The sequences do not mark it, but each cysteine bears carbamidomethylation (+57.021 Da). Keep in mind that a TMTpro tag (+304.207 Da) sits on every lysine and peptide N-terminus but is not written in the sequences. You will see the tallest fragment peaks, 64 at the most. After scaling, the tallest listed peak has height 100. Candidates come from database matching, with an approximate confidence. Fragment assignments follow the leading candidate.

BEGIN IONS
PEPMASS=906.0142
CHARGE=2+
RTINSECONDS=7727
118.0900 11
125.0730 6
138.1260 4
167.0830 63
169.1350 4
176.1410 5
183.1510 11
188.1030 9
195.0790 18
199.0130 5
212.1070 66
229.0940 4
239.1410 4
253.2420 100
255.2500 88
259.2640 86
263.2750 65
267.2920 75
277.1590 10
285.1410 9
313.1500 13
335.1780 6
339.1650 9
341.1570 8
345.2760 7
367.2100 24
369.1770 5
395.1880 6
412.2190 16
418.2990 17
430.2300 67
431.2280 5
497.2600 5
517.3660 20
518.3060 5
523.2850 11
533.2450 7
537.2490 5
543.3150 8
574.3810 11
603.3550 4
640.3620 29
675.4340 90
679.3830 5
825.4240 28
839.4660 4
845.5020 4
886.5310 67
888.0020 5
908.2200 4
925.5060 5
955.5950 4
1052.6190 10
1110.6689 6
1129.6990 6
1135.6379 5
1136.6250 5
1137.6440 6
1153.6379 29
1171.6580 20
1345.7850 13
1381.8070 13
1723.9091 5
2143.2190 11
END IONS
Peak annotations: 430.2300 is y4 | 543.3150 is y5 +L | 640.3620 is y6 +P | 925.5060 is y9 +PST | 418.2990 is b1 +L | 517.3660 is b2 +V | 574.3810 is b3 +G | 675.4340 is b4 +T | 886.5310 is b6 +PN | 1171.6580 is b9 +PST | 1381.8070 is b11 +PL | 412.2190 is y4-H2O | 1052.6190 is b8-H2O | 1153.6379 is b9-H2O | 313.1500 is internal-TPN | 523.2850 is internal-PLPNT
Potential peptides:
  LVGTPNPSTPLPNTV (confidence 0.99)
Formula: C75[13C]7H136N18[15N]2O25
Explained intensity: 33%
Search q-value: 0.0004
Order not fixed by the main ion series: P5-N6, P7-T9, P12-V15

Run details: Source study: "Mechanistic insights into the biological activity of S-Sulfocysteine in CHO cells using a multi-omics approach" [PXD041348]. The sample material stems from Cricetulus griseus. Experimental condition: run type: fraction series; strain: CHO-K1 GS; material: cells; extract: tryptic peptides, high pH reversed-phase fraction; fraction: fraction 3. Protease for the digest: trypsin. Analysis was carried out on timsTOF Pro.